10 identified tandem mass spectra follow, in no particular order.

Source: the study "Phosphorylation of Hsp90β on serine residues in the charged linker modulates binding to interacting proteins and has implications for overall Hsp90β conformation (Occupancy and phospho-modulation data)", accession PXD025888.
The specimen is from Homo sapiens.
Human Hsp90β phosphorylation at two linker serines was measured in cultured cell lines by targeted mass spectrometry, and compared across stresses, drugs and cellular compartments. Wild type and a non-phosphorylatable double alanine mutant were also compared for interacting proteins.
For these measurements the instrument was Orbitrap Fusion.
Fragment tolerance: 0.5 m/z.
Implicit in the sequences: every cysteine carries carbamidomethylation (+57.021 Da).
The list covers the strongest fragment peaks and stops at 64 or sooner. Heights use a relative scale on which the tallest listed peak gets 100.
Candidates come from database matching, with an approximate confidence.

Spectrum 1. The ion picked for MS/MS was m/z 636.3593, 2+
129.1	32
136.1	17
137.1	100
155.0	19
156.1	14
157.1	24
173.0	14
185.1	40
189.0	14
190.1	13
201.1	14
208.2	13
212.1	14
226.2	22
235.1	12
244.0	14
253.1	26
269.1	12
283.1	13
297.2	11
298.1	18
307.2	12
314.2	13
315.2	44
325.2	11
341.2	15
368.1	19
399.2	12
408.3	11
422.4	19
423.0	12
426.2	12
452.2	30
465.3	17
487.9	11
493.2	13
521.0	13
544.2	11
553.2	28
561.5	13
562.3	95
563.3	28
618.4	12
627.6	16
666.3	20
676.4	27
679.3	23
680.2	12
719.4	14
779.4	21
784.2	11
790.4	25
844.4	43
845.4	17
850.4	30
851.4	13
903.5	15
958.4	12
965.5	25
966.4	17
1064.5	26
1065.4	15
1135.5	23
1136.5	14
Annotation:
137.1	y(1)-H2O
155.0	y(1)
208.2	b(2)
297.2	y(2)-H2O
298.1	y(2)-NH3
307.2	b(3)
315.2	y(2)
452.2	y(3)
465.3	a(5)
493.2	b(5)
553.2	y(4)
627.6	precursor-H2O^2
666.3	y(5)
719.4	b(7)
779.4	y(6)
850.4	y(7)
851.4	y(7) 13C
965.5	y(8)
966.4	y(8) 13C
1064.5	y(9)
1065.4	y(9) 13C
1135.5	y(10)
1136.5	y(10) 13C
Possible identities:
- K(+8)AVDALLTHCK(+8) - 99%
Calculated mass: 1270.7038 Da | Precursor mass error: +0.2 ppm | Matched intensity: 41% | Protein's organism: Homo sapiens | Order not fixed by the main ion series: none

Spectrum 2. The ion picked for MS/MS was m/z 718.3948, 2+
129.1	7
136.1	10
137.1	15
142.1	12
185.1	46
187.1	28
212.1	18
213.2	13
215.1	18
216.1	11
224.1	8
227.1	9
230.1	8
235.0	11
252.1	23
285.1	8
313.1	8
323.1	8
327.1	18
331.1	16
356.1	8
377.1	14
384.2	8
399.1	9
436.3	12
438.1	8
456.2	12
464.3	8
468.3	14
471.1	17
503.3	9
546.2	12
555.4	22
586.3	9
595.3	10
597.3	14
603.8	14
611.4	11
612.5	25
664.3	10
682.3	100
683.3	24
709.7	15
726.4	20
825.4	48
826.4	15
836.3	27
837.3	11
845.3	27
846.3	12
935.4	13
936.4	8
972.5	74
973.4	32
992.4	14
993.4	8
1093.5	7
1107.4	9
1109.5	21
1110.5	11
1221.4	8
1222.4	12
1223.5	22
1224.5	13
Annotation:
185.1	y(1) or a(2)
327.1	b(3)
356.1	b(6)^2
436.3	a(4)
464.3	b(4)
468.3	y(3)
555.4	y(8)^2
597.3	y(4)
612.5	y(9)^2
682.3	a(6)
726.4	y(5)
825.4	y(6)
826.4	y(6) 13C
972.5	y(7)
973.4	y(7) 13C
1109.5	y(8)
1110.5	y(8) 13C
1223.5	y(9)
1224.5	y(9) 13C
Possible identities:
- LVNHFVEEFK(+8)R(+10) - 99%
Calculated mass: 1434.7739 Da | Precursor mass error: +0.8 ppm | Matched intensity: 48% | Order not fixed by the main ion series: L1-V2, F9-R11

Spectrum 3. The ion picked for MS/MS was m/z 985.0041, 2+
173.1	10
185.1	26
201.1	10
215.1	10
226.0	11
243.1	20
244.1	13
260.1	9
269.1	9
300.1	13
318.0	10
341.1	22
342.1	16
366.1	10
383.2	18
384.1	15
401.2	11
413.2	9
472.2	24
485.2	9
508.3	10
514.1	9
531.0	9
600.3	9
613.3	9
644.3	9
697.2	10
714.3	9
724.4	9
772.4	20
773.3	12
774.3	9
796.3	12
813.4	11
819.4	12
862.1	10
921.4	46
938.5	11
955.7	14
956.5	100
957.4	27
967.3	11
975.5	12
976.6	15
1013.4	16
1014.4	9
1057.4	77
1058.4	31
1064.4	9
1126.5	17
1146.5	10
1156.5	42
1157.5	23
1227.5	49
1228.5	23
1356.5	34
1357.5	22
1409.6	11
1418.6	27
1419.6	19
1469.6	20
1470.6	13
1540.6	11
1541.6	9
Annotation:
185.1	y(1)
401.2	a(4)
472.2	a(5)
613.3	b(6)
714.3	a(7)
724.4	b(7)-H2O
772.4	y(6)
773.3	y(6) 13C
796.3	b(8)-NH3
813.4	b(8)
938.5	y(8)-H2O
956.5	y(8)
957.4	y(8) 13C
1013.4	b(10)
1014.4	b(10) 13C
1057.4	y(9)
1058.4	y(9) 13C
1156.5	y(10)
1157.5	y(10) 13C
1227.5	y(11)
1228.5	y(11) 13C
1356.5	y(12)
1357.5	y(12) 13C
1469.6	y(13)
1470.6	y(13) 13C
1540.6	y(14)
1541.6	y(14) 13C
Possible identities:
- VNQSALEAVTPSPSFQQR(+10) - 99%
Calculated mass: 1967.9940 Da | Precursor mass error: -0.2 ppm | Matched intensity: 57% | Protein's organism: Homo sapiens | Order not fixed by the main ion series: V1-S4, P11-S12, P13-Q17

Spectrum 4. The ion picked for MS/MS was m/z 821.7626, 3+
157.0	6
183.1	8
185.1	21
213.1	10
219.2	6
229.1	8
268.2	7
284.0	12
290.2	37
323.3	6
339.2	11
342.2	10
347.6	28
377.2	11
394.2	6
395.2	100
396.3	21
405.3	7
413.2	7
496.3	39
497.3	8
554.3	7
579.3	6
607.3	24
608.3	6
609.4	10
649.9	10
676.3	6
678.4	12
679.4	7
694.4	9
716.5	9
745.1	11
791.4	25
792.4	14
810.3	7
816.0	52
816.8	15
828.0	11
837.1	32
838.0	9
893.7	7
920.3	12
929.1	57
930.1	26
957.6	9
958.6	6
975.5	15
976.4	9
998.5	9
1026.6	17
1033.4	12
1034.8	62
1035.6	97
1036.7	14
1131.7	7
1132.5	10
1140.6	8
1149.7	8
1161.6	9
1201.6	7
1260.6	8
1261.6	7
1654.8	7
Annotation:
185.1	y(1)
290.2	y(4)^2
347.6	y(5)^2
377.2	b(3)-H2O
395.2	b(3)
405.3	y(6)^2
413.2	y(3)
579.3	y(4)
607.3	b(5)
608.3	b(5) 13C
676.3	y(5)-H2O
678.4	b(6)
679.4	b(6) 13C
694.4	y(5)
745.1	y(12)^2
791.4	b(7)
816.0	precursor-H2O^3
828.0	b(15)^2 or y(14)-H2O^2
837.1	y(14)^2
893.7	y(15)^2
929.1	y(16)^2
975.5	b(9)
976.4	b(9) 13C
1033.4	y(8)-H2O
1034.8	y(18)^2
1132.5	y(9)-H2O
1260.6	y(10)-H2O
Possible identities:
- R(+10)LDPDAIPSPIQVIEDDR(+10)NNR(+10) - 99%
Calculated mass: 2462.2656 Da | Precursor mass error: +0.1 ppm | Matched intensity: 55% | Protein's organism: Homo sapiens | Order not fixed by the main ion series: R1-D3, P4-D5, P8-S9, P10-E15

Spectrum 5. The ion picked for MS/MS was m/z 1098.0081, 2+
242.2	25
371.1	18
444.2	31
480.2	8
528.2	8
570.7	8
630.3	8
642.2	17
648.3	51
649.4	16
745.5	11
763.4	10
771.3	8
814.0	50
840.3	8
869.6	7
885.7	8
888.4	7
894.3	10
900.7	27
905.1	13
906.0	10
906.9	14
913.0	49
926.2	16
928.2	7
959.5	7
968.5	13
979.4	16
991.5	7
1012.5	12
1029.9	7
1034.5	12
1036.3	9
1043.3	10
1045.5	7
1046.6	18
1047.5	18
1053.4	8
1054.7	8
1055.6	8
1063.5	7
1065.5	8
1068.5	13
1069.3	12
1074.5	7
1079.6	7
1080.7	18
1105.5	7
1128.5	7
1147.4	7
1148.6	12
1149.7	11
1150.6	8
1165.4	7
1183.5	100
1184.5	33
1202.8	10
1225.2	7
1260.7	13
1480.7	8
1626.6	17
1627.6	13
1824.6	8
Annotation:
242.2	b(2)
371.1	b(3)
480.2	y(4)
630.3	y(6)-H2O
648.3	y(6)
763.4	y(7)
814.0	y(16)^2
840.3	b(8)
869.6	a(9)
900.7	y(8)
913.0	y(18)^2
968.5	y(19)-H2O^2
1012.5	b(10)
1068.5	y(10)-H2O
1148.6	b(12)-H2O
1149.7	b(12)-H2O 13C
1165.4	y(11)-H2O
1183.5	y(11)
1184.5	y(11) 13C
1626.6	y(16)
1627.6	y(16) 13C
1824.6	y(18)
Possible identities:
- LQEPTPSSGDPGEHDPASTHK(+8) - 99%
Calculated mass: 2194.0018 Da | Precursor mass error: -0.1 ppm | Matched intensity: 53% | Protein's organism: Homo sapiens | Order not fixed by the main ion series: L1-Q2, P4-T5, P6-S8, G9-D10, P11-E13, P16-A17, S18-K21

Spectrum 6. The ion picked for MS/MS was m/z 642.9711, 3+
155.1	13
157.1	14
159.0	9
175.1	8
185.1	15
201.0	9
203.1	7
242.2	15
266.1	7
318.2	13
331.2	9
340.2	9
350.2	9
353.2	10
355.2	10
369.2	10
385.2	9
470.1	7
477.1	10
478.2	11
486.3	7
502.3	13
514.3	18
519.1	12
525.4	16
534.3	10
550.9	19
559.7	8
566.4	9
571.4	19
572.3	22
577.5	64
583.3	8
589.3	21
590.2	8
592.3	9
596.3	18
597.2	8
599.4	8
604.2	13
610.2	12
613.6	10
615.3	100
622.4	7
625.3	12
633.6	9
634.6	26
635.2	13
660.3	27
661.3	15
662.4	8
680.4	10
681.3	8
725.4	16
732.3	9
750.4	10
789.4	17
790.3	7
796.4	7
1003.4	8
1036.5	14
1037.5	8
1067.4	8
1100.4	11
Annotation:
155.1	y(1)
185.1	a(2)
242.2	y(2)
340.2	b(6)^2
350.2	b(3)
355.2	y(3)
478.2	b(4)
502.3	y(4)
525.4	b(10)-H2O^2
534.3	b(10)^2
572.3	y(5)-NH3 or y(16)^3
589.3	y(5)
590.2	y(5) 13C
592.3	b(5)
625.3	y(12)^2 or b(12)-H2O^2
634.6	b(12)^2
660.3	y(6)
725.4	y(14)^2
732.3	b(7)-H2O
750.4	b(7)
789.4	y(7)
790.3	y(7) 13C
1067.4	b(10)
Possible identities:
- LVHQNSASDDAEASM(ox)ISK(+8) - 99%
Calculated mass: 1925.8880 Da | Precursor mass error: +1.8 ppm | Matched intensity: 35% | Protein's organism: Homo sapiens | Order not fixed by the main ion series: L1-H3, S8-D10

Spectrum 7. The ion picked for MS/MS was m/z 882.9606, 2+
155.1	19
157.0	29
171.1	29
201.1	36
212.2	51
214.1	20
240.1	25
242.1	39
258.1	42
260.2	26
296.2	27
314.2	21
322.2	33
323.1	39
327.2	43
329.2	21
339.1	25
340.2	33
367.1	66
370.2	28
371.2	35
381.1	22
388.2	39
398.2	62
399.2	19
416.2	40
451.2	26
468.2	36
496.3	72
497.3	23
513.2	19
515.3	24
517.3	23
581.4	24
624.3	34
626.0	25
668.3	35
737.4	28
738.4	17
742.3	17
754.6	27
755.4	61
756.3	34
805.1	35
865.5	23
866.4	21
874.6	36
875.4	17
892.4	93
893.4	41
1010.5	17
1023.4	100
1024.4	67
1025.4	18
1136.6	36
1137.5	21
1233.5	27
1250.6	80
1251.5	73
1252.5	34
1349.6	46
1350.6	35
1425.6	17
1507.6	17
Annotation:
155.1	y(1)
157.0	b(2)
212.2	y(2)
240.1	b(3)-H2O
258.1	b(3)
322.2	y(3)-H2O
327.2	b(4)-H2O
340.2	y(3)
388.2	a(5)
398.2	b(5)-H2O
399.2	b(5)-H2O 13C
416.2	b(5)
451.2	y(4)-NH3
468.2	y(4)
515.3	b(6)
581.4	y(5)
626.0	y(11)^2
668.3	y(6)
737.4	y(7)-H2O
742.3	b(8)
754.6	y(14)^2
755.4	y(7)
756.3	y(7) 13C
805.1	y(15)^2
892.4	y(8)
893.4	y(8) 13C
1010.5	b(10)
1023.4	y(9)
1024.4	y(9) 13C
1136.6	y(10)
1137.5	y(10) 13C
1233.5	y(11)-NH3
1250.6	y(11)
1251.5	y(11) 13C
1349.6	y(12)
1350.6	y(12) 13C
1425.6	b(14)
1507.6	y(14)
Possible identities:
- GVTSAVNIMHSSLQQGK(+8) - 99%
Calculated mass: 1763.9080 Da | Precursor mass error: -0.7 ppm | Matched intensity: 66% | Protein's organism: Homo sapiens | Order not fixed by the main ion series: G1-V2, S4-A5

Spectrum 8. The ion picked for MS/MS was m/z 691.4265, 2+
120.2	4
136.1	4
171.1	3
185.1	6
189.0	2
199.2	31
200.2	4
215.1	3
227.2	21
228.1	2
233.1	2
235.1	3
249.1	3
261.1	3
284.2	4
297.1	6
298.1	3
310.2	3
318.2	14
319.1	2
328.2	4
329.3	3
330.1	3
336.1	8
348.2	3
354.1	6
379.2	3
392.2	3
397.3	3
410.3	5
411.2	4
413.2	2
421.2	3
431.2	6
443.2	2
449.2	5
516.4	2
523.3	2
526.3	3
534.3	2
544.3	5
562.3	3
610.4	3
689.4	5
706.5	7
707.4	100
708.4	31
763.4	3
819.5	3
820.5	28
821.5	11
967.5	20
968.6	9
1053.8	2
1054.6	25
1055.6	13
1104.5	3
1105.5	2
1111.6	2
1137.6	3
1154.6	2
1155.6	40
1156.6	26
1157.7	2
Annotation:
185.1	y(1)
199.2	a(2)
227.2	b(2)
298.1	y(2)
310.2	b(3)-H2O
328.2	b(3)
397.3	b(4)-H2O
534.3	a(5)
544.3	b(5)-H2O
562.3	b(5)
610.4	y(5)
689.4	y(6)-H2O
707.4	y(6)
708.4	y(6) 13C
820.5	y(7)
821.5	y(7) 13C
967.5	y(8)
968.6	y(8) 13C
1054.6	y(9)
1055.6	y(9) 13C
1137.6	y(10)-H2O
1155.6	y(10)
1156.6	y(10) 13C
Possible identities:
- LLTSFLPAQLLR(+10) - 99%
Calculated mass: 1380.8368 Da | Precursor mass error: +1.2 ppm | Matched intensity: 72% | Protein's organism: Homo sapiens | Order not fixed by the main ion series: A8-L10

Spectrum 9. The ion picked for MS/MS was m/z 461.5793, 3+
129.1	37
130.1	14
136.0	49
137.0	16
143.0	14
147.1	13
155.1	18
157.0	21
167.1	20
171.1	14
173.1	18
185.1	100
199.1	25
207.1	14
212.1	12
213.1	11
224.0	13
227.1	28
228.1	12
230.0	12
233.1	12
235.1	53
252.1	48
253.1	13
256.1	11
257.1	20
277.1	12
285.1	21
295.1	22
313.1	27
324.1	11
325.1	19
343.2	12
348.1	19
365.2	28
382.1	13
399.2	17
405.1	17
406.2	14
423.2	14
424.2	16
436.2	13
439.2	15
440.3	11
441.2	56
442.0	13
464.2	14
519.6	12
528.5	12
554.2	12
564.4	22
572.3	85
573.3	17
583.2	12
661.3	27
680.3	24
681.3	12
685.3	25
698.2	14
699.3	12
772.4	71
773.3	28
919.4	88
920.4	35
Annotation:
157.0	y(2)^2
167.1	y(1)-H2O
185.1	y(1)
295.1	y(2)-H2O
313.1	y(2)
343.2	y(5)^2
423.2	y(3)-H2O
424.2	y(3)-NH3
436.2	a(4)
441.2	y(3)
442.0	y(3) 13C
464.2	b(4)
554.2	y(4)-H2O
572.3	y(4)
573.3	y(4) 13C
680.3	b(6)-H2O
681.3	b(6)-H2O 13C
685.3	y(5)
698.2	b(6)
772.4	y(6)
773.3	y(6) 13C
919.4	y(7)
920.4	y(7) 13C
Possible identities:
- VLNHFSIMQQR(+10) - 99%
Calculated mass: 1381.7164 Da | Precursor mass error: -0.2 ppm | Matched intensity: 49% | Protein's organism: Homo sapiens | Order not fixed by the main ion series: V1-H4

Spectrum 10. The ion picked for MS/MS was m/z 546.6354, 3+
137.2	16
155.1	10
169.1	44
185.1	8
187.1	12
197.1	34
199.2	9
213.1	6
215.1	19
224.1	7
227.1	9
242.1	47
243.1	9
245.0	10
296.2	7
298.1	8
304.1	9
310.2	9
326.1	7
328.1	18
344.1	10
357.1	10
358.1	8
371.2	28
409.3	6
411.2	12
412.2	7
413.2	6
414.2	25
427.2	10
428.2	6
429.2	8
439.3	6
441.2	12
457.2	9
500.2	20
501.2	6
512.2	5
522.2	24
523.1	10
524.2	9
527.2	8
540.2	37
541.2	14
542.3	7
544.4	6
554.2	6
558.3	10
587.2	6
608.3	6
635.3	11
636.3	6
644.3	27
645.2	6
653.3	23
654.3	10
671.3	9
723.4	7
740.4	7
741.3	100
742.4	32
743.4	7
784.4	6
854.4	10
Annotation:
137.2	y(1)-H2O
155.1	y(1)
224.1	y(2)-H2O
227.1	b(2)-H2O
242.1	y(2)
245.0	b(2)
326.1	b(3)-H2O
344.1	b(3)
357.1	y(3)
371.2	y(7)^2
414.2	y(4)
429.2	a(4)
439.3	b(4)-H2O
457.2	b(4)
527.2	y(5)-H2O
558.3	b(5)
644.3	y(6)
645.2	y(6) 13C
653.3	b(6)-H2O
654.3	b(6)-H2O 13C
671.3	b(6)
723.4	y(7)-H2O
741.3	y(7)
784.4	b(7)
854.4	y(8)
Possible identities:
- EDVLTLLLPVMGDSK(+8) - 99%
Calculated mass: 1636.8837 Da | Precursor mass error: +0.4 ppm | Matched intensity: 47% | Protein's organism: Homo sapiens | Order not fixed by the main ion series: E1-D2, V10-M11